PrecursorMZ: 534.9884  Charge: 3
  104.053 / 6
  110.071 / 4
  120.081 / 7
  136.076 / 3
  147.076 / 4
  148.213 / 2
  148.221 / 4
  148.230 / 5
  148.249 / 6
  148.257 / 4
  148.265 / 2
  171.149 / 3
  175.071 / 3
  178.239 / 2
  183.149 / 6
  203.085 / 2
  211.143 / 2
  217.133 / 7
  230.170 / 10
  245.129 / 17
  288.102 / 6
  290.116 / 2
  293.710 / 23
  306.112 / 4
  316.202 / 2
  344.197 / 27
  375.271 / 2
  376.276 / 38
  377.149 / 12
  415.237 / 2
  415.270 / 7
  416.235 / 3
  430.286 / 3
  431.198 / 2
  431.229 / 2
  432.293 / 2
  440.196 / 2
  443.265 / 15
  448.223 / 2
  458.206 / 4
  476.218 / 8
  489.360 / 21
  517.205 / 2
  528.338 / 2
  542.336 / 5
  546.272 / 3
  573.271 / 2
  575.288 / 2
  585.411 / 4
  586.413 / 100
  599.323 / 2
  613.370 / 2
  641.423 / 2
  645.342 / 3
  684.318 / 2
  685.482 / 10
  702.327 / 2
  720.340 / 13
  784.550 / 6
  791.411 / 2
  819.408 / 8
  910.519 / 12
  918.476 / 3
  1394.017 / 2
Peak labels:
imm. M	104.053
imm. F	120.081
a2	147.076
b2	175.071
int PL-CO	183.149
int MA	203.085
int PL	211.143
int PF-CO	217.133
cleaved tag	230.170
int PF	245.129
b3-H2O	288.102
int SMA	290.116
y3++	293.710
b3	306.112
int VPF	344.197
y1	376.276
b4	377.149
int AVPF	415.237
int VPFV	443.265
a5	448.223
b5-H2O	458.206
b5	476.218
y2	489.360
int PFVVV	542.336
b6	573.271
y3	586.413
y4	685.482
b7-H2O	702.327
b7	720.340
y5	784.550
a8	791.411
b8	819.408
b9	918.476
Best hit: SSMAVPFVVVPLK(tmt) (prob. 99%)
PTMs: a TMT 6/10/11-plex tag on K13
Elemental formula: C73[13C]4H128N15[15N]O18S
Theoretical neutral mass: 1601.9418 Da
Explained intensity: 80%
Bonds covered: 11 of 12
Source protein: Complement C3 (C3, A0ABI8ASK7)
Residues: 893-905

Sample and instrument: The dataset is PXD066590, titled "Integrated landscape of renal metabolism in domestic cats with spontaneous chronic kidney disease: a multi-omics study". Organism(s): Felis catus. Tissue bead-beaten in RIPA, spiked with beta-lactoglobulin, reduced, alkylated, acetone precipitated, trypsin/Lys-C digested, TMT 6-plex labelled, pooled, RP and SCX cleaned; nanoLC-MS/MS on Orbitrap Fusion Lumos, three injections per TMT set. The sample: material: kidney medulla. Proteolytic enzyme: trypsin. Spectrometer: Orbitrap Fusion Lumos.